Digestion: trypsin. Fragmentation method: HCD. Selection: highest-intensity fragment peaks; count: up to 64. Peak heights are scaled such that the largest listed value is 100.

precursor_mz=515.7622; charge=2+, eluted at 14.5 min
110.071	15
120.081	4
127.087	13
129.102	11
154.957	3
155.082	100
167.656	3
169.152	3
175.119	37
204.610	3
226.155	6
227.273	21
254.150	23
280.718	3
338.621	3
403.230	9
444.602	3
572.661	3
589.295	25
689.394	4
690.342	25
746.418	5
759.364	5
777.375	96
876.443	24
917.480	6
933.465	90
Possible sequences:
#1 PGVSTGELDR: 99%
Chemical formula: C42H71N13O17
Theoretical neutral mass: 1029.5091 Da
Share of listed intensity explained: 83%
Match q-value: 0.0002
Neutral mass: 1029.510 Da
Stretches of unproven order: G6-E7, L8-D9
Identified fragments: {"a2": 127.09, "b2": 155.08, "y1": 175.12, "a3": 226.16, "b3": 254.15, "y3": 403.23, "y5": 589.30, "y6": 690.34, "y7-H2O": 759.36, "y7": 777.38, "y8": 876.44, "y9": 933.47}